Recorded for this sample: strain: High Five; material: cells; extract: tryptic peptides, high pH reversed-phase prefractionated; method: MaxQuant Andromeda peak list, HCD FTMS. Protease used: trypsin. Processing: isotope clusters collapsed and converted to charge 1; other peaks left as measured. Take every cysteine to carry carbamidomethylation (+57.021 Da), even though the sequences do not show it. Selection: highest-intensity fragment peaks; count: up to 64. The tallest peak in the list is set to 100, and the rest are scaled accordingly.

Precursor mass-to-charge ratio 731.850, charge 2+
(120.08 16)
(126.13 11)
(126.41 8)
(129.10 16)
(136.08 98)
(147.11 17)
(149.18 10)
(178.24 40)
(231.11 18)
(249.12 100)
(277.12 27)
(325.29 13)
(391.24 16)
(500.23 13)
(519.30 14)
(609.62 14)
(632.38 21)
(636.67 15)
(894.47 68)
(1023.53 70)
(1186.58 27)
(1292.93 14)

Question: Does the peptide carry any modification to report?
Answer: Yes, as follows: deamidation on N5.

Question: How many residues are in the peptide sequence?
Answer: 11 amino acid residues.

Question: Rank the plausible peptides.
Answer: EFYEN(deam)FLQMLK
Confidence in the match: 95%

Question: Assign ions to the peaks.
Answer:
mz,ion
147.11,y1
391.24,y3
519.30,y4
632.38,y5
894.47,y7
1023.53,y8
1186.58,y9
277.12,b2
129.10,y1-H2O
249.12,a2
120.08,F immonium
136.08,Y immonium

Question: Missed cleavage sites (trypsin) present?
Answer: None.

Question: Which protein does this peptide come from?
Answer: D-aminoacyl-tRNA deacylase (LOC118278100, A0A9R0DH76, Spodoptera frugiperda), residues 104 to 114 (not unique: other genes encoding it, 2).

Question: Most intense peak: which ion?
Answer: m/z 249.12 represents a2, namely the first 2 residues (EF), charge 1+, minus CO.